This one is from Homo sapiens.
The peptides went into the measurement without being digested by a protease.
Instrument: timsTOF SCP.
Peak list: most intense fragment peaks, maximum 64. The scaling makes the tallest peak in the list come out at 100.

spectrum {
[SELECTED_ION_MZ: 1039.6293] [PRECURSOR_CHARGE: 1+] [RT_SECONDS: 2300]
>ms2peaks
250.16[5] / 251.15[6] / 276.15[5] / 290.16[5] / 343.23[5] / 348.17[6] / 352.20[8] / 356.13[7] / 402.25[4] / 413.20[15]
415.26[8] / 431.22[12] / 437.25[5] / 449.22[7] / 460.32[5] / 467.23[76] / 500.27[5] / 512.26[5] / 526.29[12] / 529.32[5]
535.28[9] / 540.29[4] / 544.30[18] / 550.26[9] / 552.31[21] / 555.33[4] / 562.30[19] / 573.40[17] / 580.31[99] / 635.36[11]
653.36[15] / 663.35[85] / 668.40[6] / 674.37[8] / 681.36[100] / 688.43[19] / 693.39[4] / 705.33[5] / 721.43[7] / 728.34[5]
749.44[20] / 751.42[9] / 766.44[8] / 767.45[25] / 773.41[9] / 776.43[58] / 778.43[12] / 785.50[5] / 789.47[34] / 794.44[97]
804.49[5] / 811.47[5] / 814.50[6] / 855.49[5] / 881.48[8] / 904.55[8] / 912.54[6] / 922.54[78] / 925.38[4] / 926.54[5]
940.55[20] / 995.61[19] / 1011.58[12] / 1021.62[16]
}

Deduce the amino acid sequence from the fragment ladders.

The precursor sits at m/z 1039.6293 with charge 1+, so the neutral mass is 1038.622 Da.

y series, C-terminal end first, starting from the mass of water plus a proton (19.018):
y? 460.32: +441.30 = a gap, left open
y? 573.40: +113.08 = L/I
y? 688.43: +115.03 = D
y? 789.47: +101.04 = T
Interval from the last y ion to the full peptide (MH+): 250.16 = a gap (could be H + L/I, in either order)

Stepping through the b ions from the N-terminus, beginning from a proton (1.007):
b2 251.15: +250.14 = a gap (could be H + L/I, in either order)
b3 352.20: +101.05 = T
b4 467.23: +115.03 = D
b5 580.31: +113.08 = L/I
b6 681.36: +101.05 = T
b7 794.44: +113.08 = L/I
b8 922.54: +128.10 = K
From: last b ion; to: whole peptide (MH+ - H2O); difference: 99.08 = V

Putting the steps together: {250.14}TDLTLKV. This is not a full sequence. Read L as L or I.

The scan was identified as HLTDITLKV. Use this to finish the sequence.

HL accounts for the 250.14 gap (calc. 250.143).
Whole peptide: calculated 1038.607 Da, measured 1038.622.

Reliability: 0.99
Marked peaks: 681.36 is b6, 580.31 is b5, 794.44 is b7, 663.35 is b6-18, 922.54 is b8, 467.23 is b4, 776.43 is b7-18, 789.47 is y7, 552.31 is a5, 562.30 is b5-18, 688.43 is y6, 573.40 is y5, 1021.62 is parent-18, 653.36 is a6, 431.22 is int. TDIT, 352.20 is b3, 766.44 is a7, 449.22 is b4-18, 251.15 is b2, 460.32 is y4, 343.23 is int. TLK